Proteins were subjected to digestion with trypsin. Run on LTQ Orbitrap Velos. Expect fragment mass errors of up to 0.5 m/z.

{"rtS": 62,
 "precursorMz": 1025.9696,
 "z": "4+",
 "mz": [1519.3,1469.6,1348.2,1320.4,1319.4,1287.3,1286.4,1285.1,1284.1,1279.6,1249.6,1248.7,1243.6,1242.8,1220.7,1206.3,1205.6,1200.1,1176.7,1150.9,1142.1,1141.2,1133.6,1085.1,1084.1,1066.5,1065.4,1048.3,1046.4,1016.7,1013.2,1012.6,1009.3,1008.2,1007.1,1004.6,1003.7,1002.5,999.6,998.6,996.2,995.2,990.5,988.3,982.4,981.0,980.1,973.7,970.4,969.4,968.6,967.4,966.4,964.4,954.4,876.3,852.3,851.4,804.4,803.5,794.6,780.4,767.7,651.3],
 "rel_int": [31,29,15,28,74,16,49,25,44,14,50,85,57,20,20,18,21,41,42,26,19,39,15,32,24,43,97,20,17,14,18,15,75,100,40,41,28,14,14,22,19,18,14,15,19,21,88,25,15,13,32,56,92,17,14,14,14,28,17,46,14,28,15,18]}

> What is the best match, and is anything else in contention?
LMEIAQQQHAQQQAGSADASANNAKDDDVVDAEFEEVK (prob. 99%)

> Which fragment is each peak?
651.3	y5
780.4	y6
851.4	y7
966.4	y8
1065.4	y9
1279.6	y11
1141.2	y21^2
1176.7	y22^2
1248.7	y24^2
1284.1	y25^2
1348.2	y26^2
1008.2	y29^3
1243.6	y35^3
1286.4	y36^3
803.5	b14^2
1469.6	b28^2
980.1	b28^3
1200.1	b34^3
852.3	y7 M+1
967.4	y8 M+1
1066.5	y9 M+1

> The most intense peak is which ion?
m/z 1008.2: y29^3, the last 29 residues (AQQQAGSADASANNAKDDDVVDAEFEEVK), charge 3+.